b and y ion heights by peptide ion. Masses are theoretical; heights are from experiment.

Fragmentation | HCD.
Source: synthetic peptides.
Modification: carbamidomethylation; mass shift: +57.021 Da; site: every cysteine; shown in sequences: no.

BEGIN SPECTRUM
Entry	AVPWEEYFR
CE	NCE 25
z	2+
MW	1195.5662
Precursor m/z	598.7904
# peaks
171.113 <30> b2
513.738 <1000> y7++
614.293 <10> y4
743.336 <60> y5
929.415 <40> y6
1026.468 <100> y7
END SPECTRUM

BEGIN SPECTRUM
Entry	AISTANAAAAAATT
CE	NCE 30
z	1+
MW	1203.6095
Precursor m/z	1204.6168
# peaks
185.128 <90> b2
272.160 <70> b3
444.245 <160> b5
558.288 <530> b6
629.325 <1000> b7
700.362 <690> b8
771.400 <880> b9
842.437 <710> b10
913.474 <400> b11
984.511 <120> b12
END SPECTRUM

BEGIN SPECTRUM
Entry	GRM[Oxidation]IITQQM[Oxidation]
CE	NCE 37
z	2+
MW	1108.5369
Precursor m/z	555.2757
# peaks
166.053 <1000> y1
214.130 <90> b2
237.628 <10> b4++
294.112 <270> y2
294.170 <20> b5++
344.694 <60> b6++
361.165 <160> b3
408.723 <20> b7++
422.170 <30> y3
474.249 <420> b4
523.218 <30> y4
587.333 <740> b5
688.381 <280> b6
816.440 <290> b7
944.498 <80> b8
END SPECTRUM

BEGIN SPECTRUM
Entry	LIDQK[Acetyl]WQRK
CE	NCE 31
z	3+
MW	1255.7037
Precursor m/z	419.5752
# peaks
147.113 <50> y1
227.175 <50> b2
303.214 <140> y2
394.232 <140> y5++
431.272 <200> y3
458.262 <330> y6++
515.775 <1000> y7++
572.317 <390> y8++
617.352 <500> y4
787.457 <370> y5
915.516 <90> y6
1030.543 <70> y7
END SPECTRUM

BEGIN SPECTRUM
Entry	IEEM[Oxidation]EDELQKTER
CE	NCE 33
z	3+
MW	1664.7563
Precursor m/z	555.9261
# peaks
175.119 <350> y1
243.134 <980> b2
267.156 <50> y4++
304.162 <200> y2
331.185 <30> y5++
372.177 <90> b3
387.727 <150> y6++
405.209 <640> y3
452.248 <270> y7++
509.762 <360> y8++
519.212 <30> b4
533.304 <630> y4
574.283 <510> y9++
647.801 <690> y10++
661.363 <590> y5
712.322 <1000> y11++
763.281 <50> b6
774.447 <320> y6
776.843 <830> y12++
892.324 <40> b7
903.489 <250> y7
1018.516 <250> y8
1147.559 <250> y9
1294.594 <30> y10
END SPECTRUM

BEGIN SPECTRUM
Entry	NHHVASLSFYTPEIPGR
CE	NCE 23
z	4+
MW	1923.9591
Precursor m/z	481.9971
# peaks
165.100 <70> y3++
175.119 <30> y1
221.642 <10> y4++
244.622 <20> b4++
252.109 <30> b2
280.140 <50> b5++
329.193 <470> y3
334.690 <1000> y6++
380.198 <30> b7++
385.214 <80> y7++
389.168 <40> b3
419.872 <120> b11+++
423.714 <160> b8++
442.277 <230> y4
488.236 <550> b4
497.249 <250> b9++
559.274 <40> b5
565.283 <60> b15+++
571.320 <140> y5
578.780 <270> b10++
629.304 <190> b11++
646.306 <20> b6
668.373 <900> y6
742.352 <70> b13++
759.390 <30> b7
769.420 <50> y7
846.422 <70> b8
847.420 <30> b15++
993.490 <90> b9
1156.553 <20> b10
1257.601 <10> b11
END SPECTRUM

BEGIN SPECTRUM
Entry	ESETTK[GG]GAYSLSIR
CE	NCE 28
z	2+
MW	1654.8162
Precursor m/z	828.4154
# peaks
175.119 <80> y1
217.082 <30> b2
288.203 <40> y2
346.124 <30> b3
375.235 <150> y3
447.172 <40> b4
488.319 <70> y4
548.220 <20> b5
554.809 <120> y9++
575.351 <180> y5
605.333 <130> y10++
655.857 <120> y11++
720.378 <60> y12++
738.414 <240> y6
763.894 <40> y13++
790.358 <70> b6
809.452 <140> y7
847.379 <30> b7
866.473 <1000> y8
1081.480 <20> b9
1108.611 <300> y9
1209.659 <190> y10
1310.706 <120> y11
END SPECTRUM

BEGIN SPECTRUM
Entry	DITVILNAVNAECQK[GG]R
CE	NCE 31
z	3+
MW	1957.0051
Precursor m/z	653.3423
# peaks
175.119 <270> y1
229.118 <770> b2
330.166 <540> b3
417.257 <130> y2
429.234 <200> b4
510.238 <90> y7++
542.318 <90> b5
545.315 <140> y3
595.291 <80> y9++
652.312 <280> y10++
705.346 <410> y4
708.854 <400> y11++
765.396 <490> y12++
814.930 <140> y13++
834.389 <420> y5
865.454 <240> y14++
905.426 <440> y6
1019.469 <1000> y7
1118.537 <390> y8
1189.574 <190> y9
1303.617 <190> y10
END SPECTRUM

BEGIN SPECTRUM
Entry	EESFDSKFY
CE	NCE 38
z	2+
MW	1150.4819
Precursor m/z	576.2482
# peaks
182.081 <1000> y1
259.092 <653> b2
329.150 <733> y2
330.155 <80> y5++
346.124 <107> b3
403.690 <27> y6++
457.245 <493> y3
544.277 <413> y4
659.304 <400> y5
806.372 <80> y6
893.404 <67> y7
END SPECTRUM

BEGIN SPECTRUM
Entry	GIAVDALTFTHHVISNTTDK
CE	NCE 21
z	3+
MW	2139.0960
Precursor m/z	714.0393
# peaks
147.113 <20> y1
171.113 <340> b2
242.150 <470> b3
341.218 <170> b4
456.245 <50> b5
507.764 <20> y9++
527.282 <60> b6
576.294 <30> y10++
626.818 <70> y11++
632.328 <20> b12++
640.366 <50> b7
665.310 <30> y6
681.862 <80> b13++
700.352 <140> y12++
738.404 <20> b14++
741.414 <20> b8
750.876 <290> y13++
778.394 <70> y7
807.418 <230> y14++
842.936 <250> y15++
877.463 <20> y8
900.450 <1000> y16++
949.984 <380> y17++
985.503 <690> y18++
997.503 <20> b19++
END SPECTRUM

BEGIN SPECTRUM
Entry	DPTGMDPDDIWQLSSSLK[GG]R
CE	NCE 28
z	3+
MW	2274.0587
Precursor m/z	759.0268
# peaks
175.119 <140> y1
213.087 <90> b2
396.222 <90> y6++
452.764 <120> y7++
502.197 <160> b5
609.833 <160> y9++
617.224 <180> b6
617.373 <150> y4
704.405 <410> y5
791.437 <1000> y6
829.928 <340> y13++
887.442 <200> y14++
904.521 <650> y7
944.330 <260> b9
981.473 <220> y16++
1031.997 <120> y17++
1032.580 <390> y8
1057.414 <780> b10
1218.659 <190> y9
1243.494 <140> b11
END SPECTRUM

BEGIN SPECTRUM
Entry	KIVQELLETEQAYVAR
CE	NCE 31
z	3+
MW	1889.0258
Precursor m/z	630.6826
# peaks
175.119 <160> y1
242.186 <40> b2
246.156 <250> y2
299.682 <30> b5++
341.255 <80> b3
345.224 <270> y3
354.195 <50> y6++
356.224 <90> b6++
412.766 <30> b7++
469.241 <20> y8++
469.313 <60> b4
477.287 <40> b8++
508.288 <880> y4
527.811 <70> b9++
579.325 <1000> y5
592.332 <30> b10++
598.356 <310> b5
691.880 <70> b12++
707.383 <940> y6
711.440 <540> b6
824.524 <480> b7
836.426 <300> y7
937.474 <340> y8
953.567 <400> b8
1054.614 <150> b9
1066.516 <140> y9
1179.600 <40> y10
1183.657 <90> b10
END SPECTRUM